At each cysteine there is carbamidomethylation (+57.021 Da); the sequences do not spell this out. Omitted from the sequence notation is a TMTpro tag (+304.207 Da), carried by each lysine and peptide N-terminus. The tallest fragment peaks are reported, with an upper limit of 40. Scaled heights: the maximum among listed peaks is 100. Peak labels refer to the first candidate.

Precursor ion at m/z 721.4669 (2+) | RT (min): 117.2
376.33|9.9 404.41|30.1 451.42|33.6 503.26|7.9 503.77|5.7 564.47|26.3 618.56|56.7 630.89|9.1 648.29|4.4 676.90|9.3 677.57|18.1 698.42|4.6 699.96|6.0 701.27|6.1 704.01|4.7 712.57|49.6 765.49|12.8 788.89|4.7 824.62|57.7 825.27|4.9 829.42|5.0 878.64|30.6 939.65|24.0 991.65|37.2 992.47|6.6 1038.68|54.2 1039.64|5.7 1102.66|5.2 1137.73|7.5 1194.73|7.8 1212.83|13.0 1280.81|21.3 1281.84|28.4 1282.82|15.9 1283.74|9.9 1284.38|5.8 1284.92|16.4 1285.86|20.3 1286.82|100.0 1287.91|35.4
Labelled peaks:
451.42	y1+ +K
564.47	y2+ +L
677.57	y3+ +L
824.62	y4+ +F
939.65	y5+ +D
1038.68	y6+ +V
404.41	b1+ +V
618.56	b3+ +VD
765.49	b4+ +F
878.64	b5+ +L
991.65	b6+ +L
376.33	a1+
712.57	parent-H2O++
992.47	b6+ iso1
1039.64	y6+ iso1
Candidate: VVDFLLK 99%
PTMs: only the fixed ones
Calculated monoisotopic mass: 1440.9201 Da
Intensity explained: 56%
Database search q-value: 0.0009
Neutral mass: 1440.919 Da
Stretches of unproven order: none

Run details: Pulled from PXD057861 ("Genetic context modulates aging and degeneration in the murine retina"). The biological material was derived from Mus musculus. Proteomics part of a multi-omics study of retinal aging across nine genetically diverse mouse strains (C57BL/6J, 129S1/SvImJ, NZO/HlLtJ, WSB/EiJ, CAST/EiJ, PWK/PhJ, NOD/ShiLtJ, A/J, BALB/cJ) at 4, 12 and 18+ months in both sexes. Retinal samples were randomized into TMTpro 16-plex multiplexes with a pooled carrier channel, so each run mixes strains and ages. Recorded for this sample: material: retina; mixed conditions: nine mouse strains at 4, 12 and 18 months, both sexes, plus pooled carrier channel. Cleaved with trypsin. MS2 spectra: CID, acquired on Orbitrap Eclipse. Fragments were measured at unit resolution, so match them within 0.5 m/z.